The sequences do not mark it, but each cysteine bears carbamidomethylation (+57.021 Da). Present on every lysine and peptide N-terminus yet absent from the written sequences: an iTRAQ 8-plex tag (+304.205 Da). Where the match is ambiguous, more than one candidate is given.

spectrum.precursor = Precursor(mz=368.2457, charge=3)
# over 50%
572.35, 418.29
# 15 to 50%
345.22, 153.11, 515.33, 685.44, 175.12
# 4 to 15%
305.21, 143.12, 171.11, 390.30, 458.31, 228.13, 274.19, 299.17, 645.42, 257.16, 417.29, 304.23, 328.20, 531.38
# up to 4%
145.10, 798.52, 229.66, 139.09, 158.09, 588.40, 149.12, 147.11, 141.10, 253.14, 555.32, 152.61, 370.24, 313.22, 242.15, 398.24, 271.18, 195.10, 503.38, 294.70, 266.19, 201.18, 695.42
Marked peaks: 175.12: y1+ +R, 274.19: y2+ +V, 345.22: y3+ +A, 458.31: y4+ +L, 229.66: y4++, 515.33: y5+ +G, 572.35: y6+ +G, 685.44: y7+ +L, 418.29: b1+ +L, 531.38: b2+ +L, 588.40: b3+ +G, 645.42: b4+ +G, 158.09: y1-NH3+, 257.16: y2-NH3+, 328.20: y3-NH3+, 555.32: y6-NH3+, 390.30: a1+, 503.38: a2+, 143.12: int LG-CO, 171.11: int LG, 228.13: int LGG, 242.15: int GLA, 299.17: int GGLA, 305.21: cleaved tag
Ranking:
1. LLGGLAVR (99%)
Modifications: only the fixed ones | Formula: C43[13C]7H91N14[15N]O12 | Monoisotopic mass: 1101.7177 Da | Mass error: -2.2 ppm | Intensity explained: 86% | Backbone bonds with an ion: 7 of 7 | Taxon: Phaeodactylum tricornutum | Residues whose order the peaks leave open: none

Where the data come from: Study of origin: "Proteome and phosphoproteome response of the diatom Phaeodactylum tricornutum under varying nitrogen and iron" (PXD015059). The sample was obtained from Phaeodactylum tricornutum. The sample: material: cells. Proteins were cut into peptides with trypsin. Source instrument: LTQ Orbitrap Velos.